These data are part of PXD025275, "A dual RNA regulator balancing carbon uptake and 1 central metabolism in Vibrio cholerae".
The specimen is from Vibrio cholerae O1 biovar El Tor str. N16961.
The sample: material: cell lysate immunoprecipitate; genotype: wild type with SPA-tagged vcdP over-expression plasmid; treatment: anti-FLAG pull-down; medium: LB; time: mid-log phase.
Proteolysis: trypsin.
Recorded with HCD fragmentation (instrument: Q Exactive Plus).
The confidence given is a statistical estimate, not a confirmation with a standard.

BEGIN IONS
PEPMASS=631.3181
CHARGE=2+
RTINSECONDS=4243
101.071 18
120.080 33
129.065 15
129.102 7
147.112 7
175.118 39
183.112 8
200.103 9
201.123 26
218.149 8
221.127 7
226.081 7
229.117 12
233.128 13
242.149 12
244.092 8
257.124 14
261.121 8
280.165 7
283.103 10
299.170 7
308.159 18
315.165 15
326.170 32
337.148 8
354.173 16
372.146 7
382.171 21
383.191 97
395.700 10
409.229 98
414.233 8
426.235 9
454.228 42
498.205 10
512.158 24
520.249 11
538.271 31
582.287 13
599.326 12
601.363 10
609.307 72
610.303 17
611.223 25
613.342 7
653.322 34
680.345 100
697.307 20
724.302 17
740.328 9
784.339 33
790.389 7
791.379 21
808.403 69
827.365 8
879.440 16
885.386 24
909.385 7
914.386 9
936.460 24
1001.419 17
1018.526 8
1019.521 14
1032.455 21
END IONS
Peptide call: [Gln->pyro-Glu]-QTLGAQAAEPHR (near certain, 99%)
Mods: cyclisation to pyroglutamate on the N-terminus
Calculated monoisotopic mass: 1260.6211 Da
Error: +0.4 ppm
Backbone bonds with an ion: 8 of 11
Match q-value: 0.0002
Organism: Vibrio cholerae
Order not shown by the fragments: Q1-L3, P10-H11
Marked peaks: imm. Q (101.071), int. GA (129.065), y1+ (175.118), int. AQ (200.103), int. LGA (242.149), int. GAQ (257.124), b3-H2O+ (308.159), b3+ (326.170), b4+ (383.191), y7-H2O++ (395.700), y3+ (409.229), a5+ (426.235), b5+ (454.228), y4+ (538.271), b6+ (582.287), y5+ (609.307), b7+ (653.322), y6+ (680.345), y7-H2O+ (790.389), y7-NH3+ (791.379), y7+ (808.403), y8+ (879.440), y9+ (936.460)